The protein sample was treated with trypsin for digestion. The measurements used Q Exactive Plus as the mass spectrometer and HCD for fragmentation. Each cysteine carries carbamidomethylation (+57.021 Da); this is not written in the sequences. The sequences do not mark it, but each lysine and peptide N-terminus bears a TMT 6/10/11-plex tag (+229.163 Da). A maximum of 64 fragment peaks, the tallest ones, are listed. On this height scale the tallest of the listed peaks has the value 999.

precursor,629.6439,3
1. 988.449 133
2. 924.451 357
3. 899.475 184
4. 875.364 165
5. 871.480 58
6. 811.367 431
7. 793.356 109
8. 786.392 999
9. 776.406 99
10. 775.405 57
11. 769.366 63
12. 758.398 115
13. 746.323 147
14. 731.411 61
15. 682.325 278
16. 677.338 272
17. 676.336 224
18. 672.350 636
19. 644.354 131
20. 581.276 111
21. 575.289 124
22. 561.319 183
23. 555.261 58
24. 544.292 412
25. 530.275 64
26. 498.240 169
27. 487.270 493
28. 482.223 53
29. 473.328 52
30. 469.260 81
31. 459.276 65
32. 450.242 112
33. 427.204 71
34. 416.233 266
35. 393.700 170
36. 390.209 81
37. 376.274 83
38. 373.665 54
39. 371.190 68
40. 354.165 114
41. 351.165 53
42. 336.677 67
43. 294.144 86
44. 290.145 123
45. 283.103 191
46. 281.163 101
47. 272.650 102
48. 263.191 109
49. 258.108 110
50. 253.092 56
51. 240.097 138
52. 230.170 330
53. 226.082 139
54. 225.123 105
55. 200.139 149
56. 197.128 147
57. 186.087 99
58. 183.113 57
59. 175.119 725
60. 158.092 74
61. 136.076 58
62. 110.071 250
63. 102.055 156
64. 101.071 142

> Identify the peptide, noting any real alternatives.
1. GEAGQNLLETM(+15.99)AHDR 99%

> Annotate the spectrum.
175.119: y1, 290.145: y2, 427.204: y3, 498.240: y4, 746.323: y6, 373.665: y6++, 875.364: y7, 988.449: y8, 416.233: b2, 487.270: b3, 544.292: b4, 672.350: b5, 786.392: b6, 899.475: b7, 158.092: y1-NH3, 581.276: y5-CH4SO, 682.325: y6-CH4SO, 811.367: y7-CH4SO, 924.451: y8-CH4SO, 469.260: b3-H2O, 769.366: b6-NH3, 459.276: a3, 644.354: a5, 758.398: a6, 871.480: a7, 186.087: GQ internal, 240.097: EAG-H2O internal, 253.092: HD internal, 258.108: EAG internal, 101.071: immonium Q, 102.055: immonium E, 110.071: immonium H, 230.170: cleaved tag

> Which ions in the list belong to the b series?
b2, b3, b4, b5, b6 and b7.

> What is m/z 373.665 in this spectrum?
m/z 373.665 represents y6++, namely the last 6 residues (TMAHDR), charge 2+.

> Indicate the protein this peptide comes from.
E3 SUMO-protein ligase RanBP2 (Ranbp2, Q9ERU9), residues 336 to 350.